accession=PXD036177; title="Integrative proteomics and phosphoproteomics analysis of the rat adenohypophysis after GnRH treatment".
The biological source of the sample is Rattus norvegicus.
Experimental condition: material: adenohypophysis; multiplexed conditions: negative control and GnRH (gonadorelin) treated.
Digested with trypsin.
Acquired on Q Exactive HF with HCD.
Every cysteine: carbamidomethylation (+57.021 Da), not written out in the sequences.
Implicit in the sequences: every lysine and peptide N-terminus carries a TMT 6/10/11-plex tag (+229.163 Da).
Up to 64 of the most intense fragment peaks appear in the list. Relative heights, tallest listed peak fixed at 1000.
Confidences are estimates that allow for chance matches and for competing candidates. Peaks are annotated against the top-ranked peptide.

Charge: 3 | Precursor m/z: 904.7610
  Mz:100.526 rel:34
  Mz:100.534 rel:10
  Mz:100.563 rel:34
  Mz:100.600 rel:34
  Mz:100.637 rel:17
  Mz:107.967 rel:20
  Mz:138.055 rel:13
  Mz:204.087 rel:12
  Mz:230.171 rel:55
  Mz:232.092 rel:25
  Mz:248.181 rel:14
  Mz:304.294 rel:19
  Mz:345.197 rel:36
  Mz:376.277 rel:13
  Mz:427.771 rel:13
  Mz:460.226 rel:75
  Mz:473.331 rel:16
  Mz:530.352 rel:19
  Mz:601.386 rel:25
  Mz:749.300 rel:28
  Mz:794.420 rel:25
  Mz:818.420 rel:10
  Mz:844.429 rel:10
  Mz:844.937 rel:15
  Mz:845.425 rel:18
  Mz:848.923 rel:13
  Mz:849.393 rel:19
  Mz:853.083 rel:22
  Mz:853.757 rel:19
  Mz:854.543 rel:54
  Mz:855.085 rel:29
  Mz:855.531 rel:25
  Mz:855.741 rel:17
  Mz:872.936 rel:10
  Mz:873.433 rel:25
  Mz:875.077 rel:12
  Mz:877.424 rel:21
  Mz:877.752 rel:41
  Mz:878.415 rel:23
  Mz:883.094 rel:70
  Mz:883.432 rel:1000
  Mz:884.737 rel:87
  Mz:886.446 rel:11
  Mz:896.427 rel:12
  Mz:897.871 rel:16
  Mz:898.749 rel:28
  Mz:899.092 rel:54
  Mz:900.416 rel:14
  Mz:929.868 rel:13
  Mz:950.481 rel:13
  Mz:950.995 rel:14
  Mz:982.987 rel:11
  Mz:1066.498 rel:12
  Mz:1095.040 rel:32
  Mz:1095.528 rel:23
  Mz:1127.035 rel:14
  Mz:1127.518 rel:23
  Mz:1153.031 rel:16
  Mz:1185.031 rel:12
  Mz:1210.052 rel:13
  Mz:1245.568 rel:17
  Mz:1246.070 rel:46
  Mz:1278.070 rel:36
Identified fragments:
376.277  y(1) +K
473.331  y(2) +P
530.352  y(3) +G
601.386  y(4) +A
854.543  y(7) +PGV
427.771  y(7) 2+
794.420  y(13) 2+
844.937  y(14) 2+ +T
1127.035  y(18) 2+
345.197  b(1) +D
460.226  b(2) +D
749.300  b(4) +CE
929.868  b(13) 2+
883.432  parent-CH4SO 3+
898.749  parent-H2O 3+
899.092  parent-NH3 3+
230.171  intact tag
Call: DDCEQM[+15.9949]TGLCSCRPGVAGPK
Confidence: 0.99
PTMs: oxidation on M6
Theoretical neutral mass: 2711.2541 Da
Protein match: Agrin (Agrn, P25304)
Taxon: Rattus norvegicus